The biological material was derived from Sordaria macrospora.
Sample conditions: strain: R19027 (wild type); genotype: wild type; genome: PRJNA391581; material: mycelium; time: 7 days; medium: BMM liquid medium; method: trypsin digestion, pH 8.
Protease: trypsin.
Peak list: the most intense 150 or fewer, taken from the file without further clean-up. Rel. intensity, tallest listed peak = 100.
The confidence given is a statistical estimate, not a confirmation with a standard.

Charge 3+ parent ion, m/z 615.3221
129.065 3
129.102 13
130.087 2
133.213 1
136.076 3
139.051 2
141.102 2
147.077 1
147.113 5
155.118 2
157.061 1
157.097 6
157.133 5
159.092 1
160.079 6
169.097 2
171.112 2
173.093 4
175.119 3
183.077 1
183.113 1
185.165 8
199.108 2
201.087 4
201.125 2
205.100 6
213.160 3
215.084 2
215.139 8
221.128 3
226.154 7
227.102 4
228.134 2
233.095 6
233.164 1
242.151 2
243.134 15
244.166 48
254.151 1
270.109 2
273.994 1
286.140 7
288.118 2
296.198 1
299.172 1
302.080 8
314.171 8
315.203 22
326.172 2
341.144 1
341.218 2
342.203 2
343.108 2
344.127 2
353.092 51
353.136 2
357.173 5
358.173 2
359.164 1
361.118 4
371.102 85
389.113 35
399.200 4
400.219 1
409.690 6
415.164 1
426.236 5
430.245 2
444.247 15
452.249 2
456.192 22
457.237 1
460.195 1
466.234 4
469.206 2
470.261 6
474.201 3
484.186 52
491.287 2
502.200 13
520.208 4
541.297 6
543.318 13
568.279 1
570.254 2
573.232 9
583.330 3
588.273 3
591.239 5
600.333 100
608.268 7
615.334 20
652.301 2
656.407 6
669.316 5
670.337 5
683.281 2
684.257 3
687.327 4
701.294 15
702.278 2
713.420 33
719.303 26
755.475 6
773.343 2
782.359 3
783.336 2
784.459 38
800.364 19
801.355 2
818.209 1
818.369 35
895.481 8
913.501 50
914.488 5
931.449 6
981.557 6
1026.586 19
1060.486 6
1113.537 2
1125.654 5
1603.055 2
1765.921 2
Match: MTEGTAQVLEALGVEAPK
Estimated confidence: 0.99
Mods: none
Chemical formula: C79H134N20O28S
Theoretical neutral mass: 1842.9397 Da
Precursor mass error: +2.6 ppm
Backbone bonds with an ion: 14 of 17
Source protein: Elongation factor 1 alpha-like protein (SMACR_06156, A0A8S8ZEB7)
Species: Sordaria macrospora
Residues whose order the peaks leave open: M1-T2, E3-T5
Marked peaks: 129.102 y1-H2O+, 130.087 y1-NH3+, 141.102 int(AP-CO), 147.113 y1+, 157.097 int(GV), 169.097 int(AP), 171.112 int(LG), 173.093 int(TA), 183.077 int(EA-H2O), 185.165 int(VL-CO), 201.087 int(EA), 205.100 a2+, 213.160 int(VL), 215.084 b2-H2O+, 215.139 int(LE-CO), 226.154 y2-H2O+, 228.134 int(QV), 233.095 b2+, 242.151 int(ALG), 243.134 int(LE), 244.166 y2+, 270.109 int(TEG-H2O), 286.140 int(GVE), 288.118 int(TEG), 299.172 int(AQV), 314.171 int(LEA), 315.203 y3+, 341.218 int(QVL), 342.203 int(VLE), 344.127 b3-H2O+, 358.173 int(GTAQ), 400.219 int(TAQV), 426.236 y4-H2O+, 444.247 y4+, 470.261 int(QVLE), 502.200 b5-H2O+, 520.208 b5+, 543.318 y5+, 573.232 b6-H2O+, 591.239 b6+, 600.333 y6+, 701.294 b7-H2O+, 702.278 b7-NH3+, 713.420 y7+, 719.303 b7+, 784.459 y8+, 800.364 b8-H2O+, 801.355 b8-NH3+, 818.369 b8+, 895.481 y9-H2O+, 913.501 y9+, 931.449 b9+, 1026.586 y10+, 1060.486 b10+, 1113.537 b11-H2O+, 1125.654 y11+